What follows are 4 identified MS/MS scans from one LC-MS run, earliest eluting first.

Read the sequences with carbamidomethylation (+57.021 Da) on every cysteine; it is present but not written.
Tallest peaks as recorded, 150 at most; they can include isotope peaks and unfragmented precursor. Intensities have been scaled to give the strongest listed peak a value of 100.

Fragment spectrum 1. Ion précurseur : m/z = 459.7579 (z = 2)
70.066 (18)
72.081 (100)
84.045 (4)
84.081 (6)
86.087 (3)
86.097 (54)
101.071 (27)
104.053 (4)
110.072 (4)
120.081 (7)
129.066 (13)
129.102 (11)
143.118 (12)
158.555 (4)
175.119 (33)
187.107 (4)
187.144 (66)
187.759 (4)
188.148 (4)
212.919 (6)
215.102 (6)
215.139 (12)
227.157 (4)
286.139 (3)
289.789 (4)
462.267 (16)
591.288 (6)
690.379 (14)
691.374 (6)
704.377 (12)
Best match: TIIGVMER
Posterior probability: 90%
Share of listed intensity explained: 63%; Order taken from the database: T1-I2, G4-E7
Fragment ions: 175.119 -> y1+, 591.288 -> y5+, 704.377 -> y6+, 215.139 -> b2+, 187.144 -> a2+, 72.081 -> Imm-V, 84.045 -> Imm-E-H2O, 86.097 -> Imm-L/I, 104.053 -> Imm-M, 188.148 -> a2+ iso1

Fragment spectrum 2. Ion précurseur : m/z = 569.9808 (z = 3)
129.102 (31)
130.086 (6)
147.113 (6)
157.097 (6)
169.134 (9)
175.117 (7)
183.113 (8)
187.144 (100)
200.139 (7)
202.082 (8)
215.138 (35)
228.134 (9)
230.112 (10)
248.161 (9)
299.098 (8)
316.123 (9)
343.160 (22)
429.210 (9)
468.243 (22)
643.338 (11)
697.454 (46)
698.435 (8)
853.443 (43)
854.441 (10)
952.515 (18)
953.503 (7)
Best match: TLISNNIVGVTQGYTK
Posterior probability: 90%
Share of listed intensity explained: 73%; Order taken from the database: T1-L2, I3-N6, G9-Q12, G13-Y14
Fragment ions: 147.113 -> y1+, 248.161 -> y2+, 468.243 -> y4+, 853.443 -> y8+, 952.515 -> y9+, 215.138 -> b2+, 643.338 -> b6+, 129.102 -> y1-H2O+, 130.086 -> y1-NH3+, 187.144 -> a2+, 157.097 -> internal-VG, 200.139 -> internal-NI-CO, 202.082 -> internal-SN, 228.134 -> internal-NI, 230.112 -> internal-TQ, 429.210 -> internal-ISNN, 854.441 -> y8+ iso1

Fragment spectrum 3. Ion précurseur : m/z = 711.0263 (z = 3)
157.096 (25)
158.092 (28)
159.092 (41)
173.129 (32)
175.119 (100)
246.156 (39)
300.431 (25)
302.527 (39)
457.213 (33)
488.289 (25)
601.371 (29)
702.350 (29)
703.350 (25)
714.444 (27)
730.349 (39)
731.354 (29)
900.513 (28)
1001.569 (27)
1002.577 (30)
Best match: RADNVSSPSSETADLLEALR
Posterior probability: 90%
Share of listed intensity explained: 69%; Order taken from the database: R1-N4, V5-S7, P8-E11, A13-D14, E17-L19
Fragment ions: 175.119 -> y1+, 488.289 -> y4+, 601.371 -> y5+, 714.444 -> y6+, 900.513 -> y8+, 1001.569 -> y9+, 457.213 -> b4+, 730.349 -> b7+, 158.092 -> y1-NH3+, 702.350 -> a7+, 703.350 -> a7+ iso1, 731.354 -> b7+ iso1, 1002.577 -> y9+ iso1

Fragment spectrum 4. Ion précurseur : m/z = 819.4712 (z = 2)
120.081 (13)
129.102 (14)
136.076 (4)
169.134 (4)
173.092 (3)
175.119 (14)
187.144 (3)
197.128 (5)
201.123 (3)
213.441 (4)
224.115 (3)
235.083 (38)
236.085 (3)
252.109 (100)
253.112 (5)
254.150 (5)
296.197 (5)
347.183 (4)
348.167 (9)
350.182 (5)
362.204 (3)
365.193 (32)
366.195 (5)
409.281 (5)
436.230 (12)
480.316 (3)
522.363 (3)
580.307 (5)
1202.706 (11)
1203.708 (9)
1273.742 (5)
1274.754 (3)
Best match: NHIAPVVLLTAFSQK
Posterior probability: 90%
Share of listed intensity explained: 88%; Order taken from the database: N1-H2, P5-T10, A11-F12, S13-K15
Fragment ions: 362.204 -> y3+, 580.307 -> y5+, 1202.706 -> y11+, 1273.742 -> y12+, 252.109 -> b2+, 365.193 -> b3+, 436.230 -> b4+, 129.102 -> y1-H2O+, 235.083 -> b2-NH3+, 347.183 -> b3-H2O+, 348.167 -> b3-NH3+, 224.115 -> a2+, 169.134 -> internal-PV-CO, 173.092 -> internal-TA, 197.128 -> internal-PV, 296.197 -> internal-PVV, 409.281 -> internal-PVVL, 522.363 -> internal-PVVLL, 120.081 -> Imm-F, 236.085 -> b2-NH3+ iso1, 253.112 -> b2+ iso1, 366.195 -> b3+ iso1, 1203.708 -> y11+ iso1, 1274.754 -> y12+ iso1

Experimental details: Material from Microbacterium sp. LEw-1055 was analysed. Recorded for this sample: strain: Viu22. The protease used was trypsin. Instrument = Q Exactive HF.